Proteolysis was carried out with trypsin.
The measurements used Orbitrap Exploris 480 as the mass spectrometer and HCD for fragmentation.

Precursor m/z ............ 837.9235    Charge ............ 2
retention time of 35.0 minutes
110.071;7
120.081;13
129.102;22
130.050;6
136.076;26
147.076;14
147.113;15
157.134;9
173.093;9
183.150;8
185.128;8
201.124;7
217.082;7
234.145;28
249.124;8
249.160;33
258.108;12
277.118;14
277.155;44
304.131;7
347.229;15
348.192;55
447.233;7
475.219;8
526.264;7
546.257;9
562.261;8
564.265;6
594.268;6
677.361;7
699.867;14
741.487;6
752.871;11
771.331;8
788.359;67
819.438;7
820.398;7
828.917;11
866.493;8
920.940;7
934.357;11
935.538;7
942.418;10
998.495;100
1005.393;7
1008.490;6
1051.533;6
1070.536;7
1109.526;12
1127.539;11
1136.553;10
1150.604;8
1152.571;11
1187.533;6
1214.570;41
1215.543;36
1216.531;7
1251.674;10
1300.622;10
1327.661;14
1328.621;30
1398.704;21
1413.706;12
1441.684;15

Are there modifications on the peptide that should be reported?
No.

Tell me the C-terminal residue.
K (lysine).

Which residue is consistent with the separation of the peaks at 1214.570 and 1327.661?
It works out to 113.091, which fits leucine or isoleucine (L/I) (residue mass 113.084).

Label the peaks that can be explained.
  147.113 y1 +K
  447.233 y3 +NW
  562.261 y4 +D
  788.359 y6 +PE
  998.495 y8 +PL
  1127.539 y9 +E
  1214.570 y10 +S
  1327.661 y11 +L
  1398.704 y12 +A
  277.155 b2 +YL
  348.192 b3 +A
  129.102 y1-H2O
  771.331 y6-NH3
  1109.526 y9-H2O
  249.160 a2
  828.917 p-H2O 2+
  157.134 int LA-CO
  185.128 int LA
  201.124 int LS
  217.082 int SE
  136.076 imm. Y

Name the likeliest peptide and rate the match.
YLALSEPLPEDNWK [near certain, 99%]

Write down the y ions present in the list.
y1, y3, y4, y6, y8, y9, y10, y11 and y12.

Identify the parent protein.
Na(+)-translocating NADH-quinone reductase subunit F (nqrF, F0RB60, Cellulophaga lytica), residues 353 to 366.

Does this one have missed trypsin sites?
There are none.